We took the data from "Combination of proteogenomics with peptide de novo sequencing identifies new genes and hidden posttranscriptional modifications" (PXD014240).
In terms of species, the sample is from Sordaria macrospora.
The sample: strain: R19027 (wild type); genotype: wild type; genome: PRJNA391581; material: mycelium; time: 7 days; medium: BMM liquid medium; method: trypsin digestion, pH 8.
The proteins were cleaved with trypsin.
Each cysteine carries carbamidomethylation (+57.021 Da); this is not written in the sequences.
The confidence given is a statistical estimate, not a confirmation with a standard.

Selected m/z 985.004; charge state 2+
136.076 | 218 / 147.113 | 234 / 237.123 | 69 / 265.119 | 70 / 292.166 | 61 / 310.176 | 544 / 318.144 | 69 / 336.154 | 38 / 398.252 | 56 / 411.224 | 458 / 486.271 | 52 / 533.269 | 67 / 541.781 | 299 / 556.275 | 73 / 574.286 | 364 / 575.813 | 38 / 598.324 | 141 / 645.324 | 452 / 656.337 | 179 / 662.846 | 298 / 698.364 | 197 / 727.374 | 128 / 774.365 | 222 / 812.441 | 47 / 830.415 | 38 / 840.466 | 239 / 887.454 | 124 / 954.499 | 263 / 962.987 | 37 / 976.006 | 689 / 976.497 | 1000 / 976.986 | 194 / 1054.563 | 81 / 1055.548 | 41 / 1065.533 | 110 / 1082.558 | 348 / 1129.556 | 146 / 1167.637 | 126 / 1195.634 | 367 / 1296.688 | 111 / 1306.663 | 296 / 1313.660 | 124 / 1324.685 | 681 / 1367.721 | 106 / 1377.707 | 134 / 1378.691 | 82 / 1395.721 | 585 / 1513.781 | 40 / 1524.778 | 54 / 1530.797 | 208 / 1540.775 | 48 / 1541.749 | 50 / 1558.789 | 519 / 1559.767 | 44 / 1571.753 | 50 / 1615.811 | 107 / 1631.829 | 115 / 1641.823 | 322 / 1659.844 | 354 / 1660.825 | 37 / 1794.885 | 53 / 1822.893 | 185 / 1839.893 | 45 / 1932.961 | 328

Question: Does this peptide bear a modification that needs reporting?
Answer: No, none to report.

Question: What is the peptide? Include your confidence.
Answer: {"QLREEALNQLEAYTYK": "confident, 99%"}

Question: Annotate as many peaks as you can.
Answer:
parent-NH3^2: 976.50
parent-H2O^2: 976.01
b11: 1324.69
b12: 1395.72
y2: 310.18
b13: 1558.79
y3: 411.22
y5: 645.32
b10: 1195.63
y4: 574.29
b14: 1659.84
b9: 1082.56
b14-H2O: 1641.82
b9^2: 541.78
b11^2: 662.85
b11-H2O: 1306.66
b8: 954.50
y1: 147.11
y6: 774.37
immonium Y: 136.08
a13: 1530.80
b12^2: 698.36
b15: 1822.89
b5: 656.34
y9: 1129.56
b10^2: 598.32
b12-H2O: 1377.71
b6: 727.37
y11: 1313.66
y7: 887.45
a14: 1631.83
a11: 1296.69
b9-NH3: 1065.53
a12: 1367.72
b12-NH3: 1378.69
a9: 1054.56
y4-H2O: 556.28
internal-YT: 265.12
internal-AYT-H2O: 318.14
internal-YT-CO: 237.12
b9-NH3^2: 533.27
y2-H2O: 292.17
b3: 398.25
b13-NH3: 1541.75
y13: 1571.75
b13-H2O: 1540.78
internal-AYT: 336.15
b14^2: 830.42

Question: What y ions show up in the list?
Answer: y1, y2, y3, y4, y5, y6, y7, y9, y11 and y13.

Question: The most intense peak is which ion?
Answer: m/z 976.497 is assigned as parent-NH3^2, that is, the whole peptide after loss of ammonia.